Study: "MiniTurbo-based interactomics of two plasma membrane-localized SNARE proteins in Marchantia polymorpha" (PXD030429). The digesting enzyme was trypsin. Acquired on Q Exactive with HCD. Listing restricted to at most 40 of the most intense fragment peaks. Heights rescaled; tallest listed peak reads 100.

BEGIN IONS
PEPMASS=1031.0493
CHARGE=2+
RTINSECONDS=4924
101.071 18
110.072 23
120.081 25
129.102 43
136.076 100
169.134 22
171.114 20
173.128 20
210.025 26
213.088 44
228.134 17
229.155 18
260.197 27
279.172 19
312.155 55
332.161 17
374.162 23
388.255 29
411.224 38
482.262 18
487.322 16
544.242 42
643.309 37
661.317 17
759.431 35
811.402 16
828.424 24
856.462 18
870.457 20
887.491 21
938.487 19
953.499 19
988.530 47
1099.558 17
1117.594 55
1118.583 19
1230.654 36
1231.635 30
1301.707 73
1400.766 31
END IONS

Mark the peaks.
260.197 is y2 | 388.255 is y3 | 487.322 is y4 | 759.431 is y8 | 887.491 is y9 | 988.530 is y10 | 1117.594 is y11 | 1230.654 is y12 | 1301.707 is y13 | 1400.766 is y14 | 856.462 is y17^2+ | 661.317 is b6 | 129.102 is y1-18 | 870.457 is y9-17 | 1099.558 is y11-18 | 332.161 is b3-18 | 544.242 is b5-18 | 643.309 is b6-18 | 171.114 is int. VA | 213.088 is int. PD | 228.134 is int. VQ | 312.155 is int. PDV | 411.224 is int. PDVV | 482.262 is int. PDVVA | 101.071 is immonium Q | 136.076 is immonium Y

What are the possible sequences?
VSYPDVVALETQGGSAVQLK
Assignment confidence: confident
Lower-ranked matches: none

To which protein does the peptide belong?
C2H2-type domain-containing protein (AXG93_2294s1380, A0A176WEI8), residues 184 to 203.